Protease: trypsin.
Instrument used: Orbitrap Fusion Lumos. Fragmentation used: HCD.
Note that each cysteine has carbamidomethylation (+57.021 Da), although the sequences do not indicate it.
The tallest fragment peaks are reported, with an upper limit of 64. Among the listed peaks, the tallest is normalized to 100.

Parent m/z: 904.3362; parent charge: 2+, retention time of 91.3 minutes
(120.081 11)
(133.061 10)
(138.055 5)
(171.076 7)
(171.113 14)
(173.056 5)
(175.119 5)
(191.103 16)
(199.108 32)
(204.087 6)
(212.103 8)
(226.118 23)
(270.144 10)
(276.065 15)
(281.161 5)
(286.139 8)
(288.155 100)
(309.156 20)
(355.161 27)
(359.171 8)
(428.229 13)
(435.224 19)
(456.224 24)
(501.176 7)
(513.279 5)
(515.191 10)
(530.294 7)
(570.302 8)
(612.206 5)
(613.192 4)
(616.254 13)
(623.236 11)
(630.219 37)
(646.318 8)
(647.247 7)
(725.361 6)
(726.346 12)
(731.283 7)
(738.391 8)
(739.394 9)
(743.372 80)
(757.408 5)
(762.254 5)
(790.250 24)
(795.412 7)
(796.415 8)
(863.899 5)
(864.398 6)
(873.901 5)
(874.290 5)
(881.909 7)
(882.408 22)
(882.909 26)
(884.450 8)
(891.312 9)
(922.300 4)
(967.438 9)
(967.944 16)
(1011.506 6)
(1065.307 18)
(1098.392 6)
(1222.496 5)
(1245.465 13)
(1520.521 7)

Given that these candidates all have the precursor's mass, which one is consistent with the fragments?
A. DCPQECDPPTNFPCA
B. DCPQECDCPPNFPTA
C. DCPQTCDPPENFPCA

B, peptide DCPQECDCPPNFPTA.

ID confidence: 99%
Fragment annotation: 120.081 (Imm-F) | 171.113 (int(PT-CO)) | 191.103 (y2) | 199.108 (int(PT)) | 212.103 (int(PN)) | 226.118 (int(PQ)) | 270.144 (y3-H2O) | 276.065 (b2) | 288.155 (y3) | 309.156 (int(PPN)) | 355.161 (int(PQE)) | 359.171 (int(PNF)) | 435.224 (y4) | 456.224 (int(PPNF)) | 501.176 (b4) | 515.191 (int(CPQE)) | 612.206 (b5-H2O) | 613.192 (b5-NH3) | 630.219 (b5) | 646.318 (y6) | 725.361 (y7-H2O) | 726.346 (y7-NH3) | 743.372 (y7) | 762.254 (a6) | 790.250 (b6) | 1065.307 (b8) | 1520.521 (b12)